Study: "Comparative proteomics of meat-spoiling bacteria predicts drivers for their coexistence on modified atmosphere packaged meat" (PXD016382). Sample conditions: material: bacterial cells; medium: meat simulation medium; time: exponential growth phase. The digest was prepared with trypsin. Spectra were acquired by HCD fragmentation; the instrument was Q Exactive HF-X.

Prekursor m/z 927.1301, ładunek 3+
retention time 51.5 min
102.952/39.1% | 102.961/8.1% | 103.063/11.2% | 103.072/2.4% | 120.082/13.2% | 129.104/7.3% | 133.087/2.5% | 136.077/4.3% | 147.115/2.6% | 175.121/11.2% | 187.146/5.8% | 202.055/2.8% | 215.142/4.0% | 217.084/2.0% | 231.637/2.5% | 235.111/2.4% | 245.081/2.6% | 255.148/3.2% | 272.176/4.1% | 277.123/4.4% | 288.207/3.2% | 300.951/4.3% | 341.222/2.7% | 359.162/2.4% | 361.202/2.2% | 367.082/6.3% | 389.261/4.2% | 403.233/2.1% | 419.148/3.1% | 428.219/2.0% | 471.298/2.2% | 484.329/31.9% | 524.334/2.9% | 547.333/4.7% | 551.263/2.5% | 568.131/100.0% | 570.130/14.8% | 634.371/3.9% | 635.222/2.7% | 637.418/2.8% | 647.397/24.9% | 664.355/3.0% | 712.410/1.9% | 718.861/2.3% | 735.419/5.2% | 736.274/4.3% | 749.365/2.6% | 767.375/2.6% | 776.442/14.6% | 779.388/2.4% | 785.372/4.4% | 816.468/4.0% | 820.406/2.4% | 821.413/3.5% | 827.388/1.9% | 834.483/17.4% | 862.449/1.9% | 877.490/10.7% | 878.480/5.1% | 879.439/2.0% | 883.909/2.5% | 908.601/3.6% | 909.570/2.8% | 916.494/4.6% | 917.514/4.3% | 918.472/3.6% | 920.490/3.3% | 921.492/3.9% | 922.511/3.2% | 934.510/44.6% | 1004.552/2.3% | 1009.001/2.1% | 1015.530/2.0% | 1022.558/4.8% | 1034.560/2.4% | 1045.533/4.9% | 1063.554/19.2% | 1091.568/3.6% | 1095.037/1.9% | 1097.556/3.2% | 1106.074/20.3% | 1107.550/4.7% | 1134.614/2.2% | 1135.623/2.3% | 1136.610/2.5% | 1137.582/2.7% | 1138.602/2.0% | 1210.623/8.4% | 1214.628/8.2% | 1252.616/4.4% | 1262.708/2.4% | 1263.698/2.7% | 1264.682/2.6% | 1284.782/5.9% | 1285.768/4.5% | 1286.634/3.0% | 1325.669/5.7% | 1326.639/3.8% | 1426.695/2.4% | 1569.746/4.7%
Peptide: KFLSASTVTSN[Deamidated]DTTDFEGTEYPVIR 90%
Modified residues: deamidation on N11; Molecular formula: C122H187N29O45; Monoisotopic mass: 2778.3236 Da; Precursor mass error: +16.1 ppm; Backbone bonds with an ion: 19 of 24; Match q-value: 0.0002
Fragment assignments: 934.510 [y8] | 484.329 [y4] | 647.397 [y5] | 1063.554 [y9] | 834.483 [b8] | 776.442 [y6] | 120.082 [immonium F] | 175.121 [y1] | 877.490 [y7] | 1210.623 [y10] | 1325.669 [y11] | 735.419 [b7] | 1045.533 [y9-H2O] | 1022.558 [b10] | 547.333 [b5] | 1569.746 [b15] | 916.494 [y8-H2O] | 785.372 [b15²⁺] | 1252.616 [b12] | 917.514 [b9-H2O] | 136.077 [immonium Y] | 389.261 [b3] | 816.468 [b8-H2O] | 634.371 [b6] | 288.207 [y2] | 419.148 [internal TSN[Deamidated]D] | 1137.582 [b11] | 1426.695 [y12] | 1004.552 [b10-H2O] | 718.861 [b14-H2O²⁺]